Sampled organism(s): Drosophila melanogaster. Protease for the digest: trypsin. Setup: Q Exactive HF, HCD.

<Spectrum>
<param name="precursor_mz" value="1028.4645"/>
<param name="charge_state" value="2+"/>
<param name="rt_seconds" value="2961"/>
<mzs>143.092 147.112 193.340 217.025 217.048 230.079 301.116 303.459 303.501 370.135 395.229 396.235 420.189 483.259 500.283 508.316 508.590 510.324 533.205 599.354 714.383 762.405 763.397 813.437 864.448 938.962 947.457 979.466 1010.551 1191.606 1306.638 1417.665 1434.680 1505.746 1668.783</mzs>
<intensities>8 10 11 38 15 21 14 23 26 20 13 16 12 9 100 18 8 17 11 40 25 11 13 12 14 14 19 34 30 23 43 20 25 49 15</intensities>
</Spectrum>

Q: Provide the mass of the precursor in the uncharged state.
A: Taking the proton mass 1.00728 off the m/z and then multiplying by 2 gives 2054.914 Da.

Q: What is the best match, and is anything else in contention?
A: DNASYAQDYNTVDVPIDR
Confidence: 99%
Other contenders: none found

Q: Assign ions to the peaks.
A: {"500.283": "y4", "599.354": "y5", "714.383": "y6", "813.437": "y7", "1191.606": "y10", "1306.638": "y11", "1434.680": "y12", "1505.746": "y13", "1668.783": "y14", "230.079": "b2", "301.116": "b3", "483.259": "y4-NH3", "1417.665": "y12-NH3", "370.135": "b4-H2O", "533.205": "b5-H2O"}

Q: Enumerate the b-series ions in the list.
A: b2 and b3.

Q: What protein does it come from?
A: SD03973p (Dmel\CG11807, Q7K490), residues 194 to 211.

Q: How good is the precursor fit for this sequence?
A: We calculate m/z 1028.4663, so the error is -1.8 ppm.

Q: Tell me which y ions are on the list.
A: y4, y5, y6, y7, y10, y11, y12, y13 and y14.